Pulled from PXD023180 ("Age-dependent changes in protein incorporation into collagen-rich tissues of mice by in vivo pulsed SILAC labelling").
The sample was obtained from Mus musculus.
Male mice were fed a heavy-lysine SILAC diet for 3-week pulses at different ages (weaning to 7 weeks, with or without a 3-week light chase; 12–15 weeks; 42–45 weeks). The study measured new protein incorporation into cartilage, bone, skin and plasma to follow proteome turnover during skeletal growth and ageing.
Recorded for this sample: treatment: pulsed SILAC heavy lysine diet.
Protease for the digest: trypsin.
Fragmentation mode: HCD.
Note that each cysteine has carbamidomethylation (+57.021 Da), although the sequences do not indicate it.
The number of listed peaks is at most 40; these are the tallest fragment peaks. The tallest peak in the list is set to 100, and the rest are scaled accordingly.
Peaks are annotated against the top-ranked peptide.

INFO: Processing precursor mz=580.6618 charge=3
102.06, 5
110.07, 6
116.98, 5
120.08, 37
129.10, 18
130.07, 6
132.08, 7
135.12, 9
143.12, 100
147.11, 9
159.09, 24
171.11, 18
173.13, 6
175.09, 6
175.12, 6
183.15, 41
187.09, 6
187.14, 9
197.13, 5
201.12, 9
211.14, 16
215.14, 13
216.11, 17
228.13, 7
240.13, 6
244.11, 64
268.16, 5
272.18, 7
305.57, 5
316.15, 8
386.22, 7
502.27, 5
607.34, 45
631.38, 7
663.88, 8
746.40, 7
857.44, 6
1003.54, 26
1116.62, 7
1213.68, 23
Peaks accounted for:
  102.06 immonium E
  129.10 y1-H2O
  143.12 a2
  147.11 y1
  159.09 immonium W
  171.11 b2
  173.13 internal-SL-CO
  183.15 internal-IP-CO
  201.12 internal-SL
  211.14 internal-IP
  216.11 internal-GW-CO
  228.13 b3
  244.11 internal-GW
  268.16 internal-PIG
  316.15 internal-SLD
  502.27 y9 2+
  607.34 y11 2+
  631.38 y5
  663.88 y12 2+
  746.40 y6
  1003.54 y9
  1116.62 y10
  1213.68 y11
Interpretation: GIGWIPIGSLDQEKVK
P(correct): 99%
PTMs: none
Formula: C80H130N20O23
Mass error: +1.0 ppm
Backbone bonds with an ion: 9 of 15
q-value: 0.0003
Residues the ladder does not order: G1-I2, G8-L10, Q12-V15